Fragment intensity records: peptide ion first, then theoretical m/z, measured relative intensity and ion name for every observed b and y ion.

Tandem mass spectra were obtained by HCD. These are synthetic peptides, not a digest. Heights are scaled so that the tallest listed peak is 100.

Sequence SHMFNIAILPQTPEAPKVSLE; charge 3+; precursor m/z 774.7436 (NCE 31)
148.060 12 y1
225.098 19 b2
261.145 7 y2
309.129 1 b5^2+
348.177 4 y3
356.139 20 b3
365.671 9 b6^2+
401.189 21 b7^2+
447.245 3 y4
457.731 7 b8^2+
485.266 38 y9^2+
503.207 9 b4
514.273 2 b9^2+
535.790 8 y10^2+
575.340 4 y5
617.250 24 b5
626.829 2 b11^2+
648.346 42 y12^2+
672.393 60 y6
677.353 2 b12^2+
704.888 7 y13^2+
730.334 55 b6
743.430 26 y7
801.371 100 b7
872.472 7 y8
914.455 99 b8
969.525 95 y9
1027.539 64 b9
1070.573 28 y10
1124.592 1 b10
1198.631 3 y11
1252.651 3 b11
1295.684 41 y12
1353.698 2 b12
1408.768 3 y13

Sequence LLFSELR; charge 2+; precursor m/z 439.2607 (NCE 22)
175.119 1 y1
227.175 19 b2
326.177 12 y5^2+
382.719 9 y6^2+
504.278 7 y4
651.346 100 y5
764.430 92 y6

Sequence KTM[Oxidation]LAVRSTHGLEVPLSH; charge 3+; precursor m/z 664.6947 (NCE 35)
156.077 100 y1
230.150 3 b2
243.109 42 y2
356.193 3 y3
377.185 1 b3
453.246 27 y4
490.269 1 b4
494.764 1 y9^2+
552.314 3 y5
561.307 1 b5
571.311 2 b10^2+
599.822 5 b11^2+
656.364 7 b12^2+
660.375 1 b6
681.357 1 y6
716.389 2 y13^2+
720.885 19 b13^2+
751.907 2 y14^2+
770.419 12 b14^2+
808.449 1 y15^2+
818.946 1 b15^2+
851.462 2 y8
875.488 1 b16^2+
932.491 2 y17^2+
1141.615 1 b10
1311.720 1 b12